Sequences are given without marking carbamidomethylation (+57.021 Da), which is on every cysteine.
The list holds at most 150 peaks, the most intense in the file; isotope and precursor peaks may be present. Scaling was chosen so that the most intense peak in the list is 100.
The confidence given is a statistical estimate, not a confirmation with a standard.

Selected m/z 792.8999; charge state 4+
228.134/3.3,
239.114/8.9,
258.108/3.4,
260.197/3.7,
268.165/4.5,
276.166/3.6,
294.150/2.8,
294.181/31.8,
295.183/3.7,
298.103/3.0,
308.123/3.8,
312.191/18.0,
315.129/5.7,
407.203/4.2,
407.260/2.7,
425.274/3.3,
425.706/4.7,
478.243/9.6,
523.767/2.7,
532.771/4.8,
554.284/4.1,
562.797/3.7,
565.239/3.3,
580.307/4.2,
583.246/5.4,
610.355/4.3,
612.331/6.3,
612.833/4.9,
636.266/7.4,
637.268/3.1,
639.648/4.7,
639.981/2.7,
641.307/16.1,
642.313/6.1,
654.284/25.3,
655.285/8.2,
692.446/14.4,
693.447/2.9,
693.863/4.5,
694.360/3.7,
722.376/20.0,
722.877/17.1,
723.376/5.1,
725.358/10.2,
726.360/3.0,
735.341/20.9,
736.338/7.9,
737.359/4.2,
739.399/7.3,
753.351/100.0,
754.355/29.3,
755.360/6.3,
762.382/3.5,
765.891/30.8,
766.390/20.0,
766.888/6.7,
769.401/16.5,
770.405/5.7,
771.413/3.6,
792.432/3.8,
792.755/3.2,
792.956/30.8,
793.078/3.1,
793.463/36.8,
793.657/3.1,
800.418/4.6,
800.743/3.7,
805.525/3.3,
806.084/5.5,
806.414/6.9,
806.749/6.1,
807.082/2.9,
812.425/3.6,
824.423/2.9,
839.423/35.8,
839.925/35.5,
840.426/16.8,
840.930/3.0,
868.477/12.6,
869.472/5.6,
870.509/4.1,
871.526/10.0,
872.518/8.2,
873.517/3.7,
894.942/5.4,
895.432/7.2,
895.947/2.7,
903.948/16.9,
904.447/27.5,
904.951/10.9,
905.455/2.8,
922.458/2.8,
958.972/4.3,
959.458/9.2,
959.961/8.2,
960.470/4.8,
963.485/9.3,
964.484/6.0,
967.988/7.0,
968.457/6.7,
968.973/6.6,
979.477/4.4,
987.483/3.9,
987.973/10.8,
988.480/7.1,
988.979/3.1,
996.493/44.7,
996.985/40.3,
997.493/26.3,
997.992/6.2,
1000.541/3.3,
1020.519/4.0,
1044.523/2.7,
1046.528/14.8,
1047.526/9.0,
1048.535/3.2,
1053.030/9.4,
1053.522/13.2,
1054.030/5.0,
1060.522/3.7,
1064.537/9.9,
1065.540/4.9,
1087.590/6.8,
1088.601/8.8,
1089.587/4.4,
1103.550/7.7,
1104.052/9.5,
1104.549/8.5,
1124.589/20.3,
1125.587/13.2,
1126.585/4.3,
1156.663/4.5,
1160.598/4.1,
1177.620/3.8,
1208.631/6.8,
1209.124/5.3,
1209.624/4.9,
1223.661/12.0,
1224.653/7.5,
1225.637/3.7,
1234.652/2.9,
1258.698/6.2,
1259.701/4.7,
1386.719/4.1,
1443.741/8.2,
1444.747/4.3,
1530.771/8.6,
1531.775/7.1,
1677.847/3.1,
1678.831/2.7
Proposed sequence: THTQDAVPLTLGQEFSGYVQQVKYAMTR (99%)
Chemical formula: C140H218N38O44S
Theoretical neutral mass: 3167.5710 Da
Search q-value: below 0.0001
Neutral mass: 3167.570 Da
Assignments: internal VQ = 228.134 | b2 = 239.114 | internal QE = 258.108 | internal AVP = 268.165 | y2 = 276.166 | internal PLT-18 = 294.181 | internal PLT-18 13C = 295.183 | internal SGY = 308.123 | internal PLT = 312.191 | internal QDA = 315.129 | y3 = 407.203 | internal PLTL = 425.274 | b8(2+) = 425.706 | y4 = 478.243 | b10-18(2+) = 523.767 | b10(2+) = 532.771 | y9-17(2+) = 554.284 | y9(2+) = 562.797 | b5-18 = 565.239 | b11-18(2+) = 580.307 | b5 = 583.246 | internal PLTLGQ = 610.355 | y10(2+) = 612.331 | y10(2+) 13C = 612.833 | y5 = 641.307 | y5 13C = 642.313 | b6 = 654.284 | b6 13C = 655.285 | y11(2+) = 693.863 | y11(2+) 13C = 694.360 | y12(2+) = 722.376 | y12(2+) 13C = 722.877 | y12(2+) 13C2 = 723.376 | a7 = 725.358 | a7 13C = 726.360 | b7-18 = 735.341 | b7-18 13C = 736.338 | b7 = 753.351 | b7 13C = 754.355 | b7 13C2 = 755.360 | y13(2+) = 765.891 | y13(2+) 13C = 766.390 | y13(2+) 13C2 = 766.888 | y6 = 769.401 | y6 13C = 770.405 | y6 13C2 = 771.413 | y21(3+) = 806.084 | y21(3+) 13C = 806.414 | y21(3+) 13C2 = 806.749 | y21(3+) 13C3 = 807.082 | y14(2+) = 839.423 | y14(2+) 13C = 839.925 | y14(2+) 13C2 = 840.426 | y14(2+) 13C3 = 840.930 | y7 = 868.477 | y15-18(2+) = 894.942 | y15-17(2+) = 895.432 | y15(2+) = 903.948 | y15(2+) 13C = 904.447 | y15(2+) 13C2 = 904.951 | y15(2+) 13C3 = 905.455 | y16-18(2+) = 958.972 | y16-17(2+) = 959.458 | y16-17(2+) 13C = 959.961 | y16-17(2+) 13C2 = 960.470 | b9 = 963.485 | b9 13C = 964.484 | y17-18(2+) = 987.483 | y17-17(2+) = 987.973 | y17-17(2+) 13C = 988.480 | y17-17(2+) 13C2 = 988.979 | y17(2+) = 996.493 | y18-17(2+) = 1044.523 | b10-18 = 1046.528 | b10-18 13C = 1047.526 | b10-18 13C2 = 1048.535 | y18(2+) = 1053.030 | y18(2+) 13C = 1053.522 | y18(2+) 13C2 = 1054.030 | b10 = 1064.537 | b10 13C = 1065.540 | y19(2+) = 1103.550 | y19(2+) 13C = 1104.052 | y19(2+) 13C2 = 1104.549 | y9 = 1124.589 | y9 13C = 1125.587 | y9 13C2 = 1126.585 | b11-17 = 1160.598 | b11 = 1177.620 | y21(2+) = 1208.631 | y21(2+) 13C = 1209.124 | y21(2+) 13C2 = 1209.624 | y10 = 1223.661 | b12 = 1234.652 | y11 = 1386.719 | y12 = 1443.741 | y12 13C = 1444.747 | y13 = 1530.771 | y13 13C = 1531.775 | y14 = 1677.847

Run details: The study's record names Homo sapiens and Mus musculus. For digestion, trypsin was used. These spectra were measured on Q Exactive.